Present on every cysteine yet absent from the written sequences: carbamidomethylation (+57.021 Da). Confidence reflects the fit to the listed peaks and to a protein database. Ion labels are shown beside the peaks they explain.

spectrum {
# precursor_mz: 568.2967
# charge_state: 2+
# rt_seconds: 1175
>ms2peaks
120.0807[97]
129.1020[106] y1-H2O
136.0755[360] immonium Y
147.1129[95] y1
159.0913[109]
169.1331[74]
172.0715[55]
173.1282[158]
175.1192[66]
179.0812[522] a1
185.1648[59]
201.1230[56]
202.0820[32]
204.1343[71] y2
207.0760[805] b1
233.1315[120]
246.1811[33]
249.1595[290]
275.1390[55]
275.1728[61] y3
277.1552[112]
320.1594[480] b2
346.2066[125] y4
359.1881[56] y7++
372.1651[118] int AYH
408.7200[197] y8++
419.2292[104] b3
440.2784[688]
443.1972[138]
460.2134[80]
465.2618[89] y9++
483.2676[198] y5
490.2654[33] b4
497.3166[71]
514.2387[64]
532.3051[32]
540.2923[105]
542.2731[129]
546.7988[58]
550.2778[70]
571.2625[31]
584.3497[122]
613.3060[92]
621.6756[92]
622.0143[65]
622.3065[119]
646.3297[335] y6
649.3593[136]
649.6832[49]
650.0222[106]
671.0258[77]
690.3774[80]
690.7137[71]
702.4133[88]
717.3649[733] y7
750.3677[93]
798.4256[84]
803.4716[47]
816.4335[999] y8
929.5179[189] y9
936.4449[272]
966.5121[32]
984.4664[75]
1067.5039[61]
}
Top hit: [Carbamyl]-YIVAYHAAGK, 0.99
Modifications: carbamylation on the N-terminus; Theoretical neutral mass: 1134.5822 Da; Taxon: Homo sapiens

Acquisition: The sample under study is from Homo sapiens. Experimental condition: run type: fraction series; strain: HEK293; material: cells; fraction: 18. Cleaved with trypsin. The fragments were produced by HCD.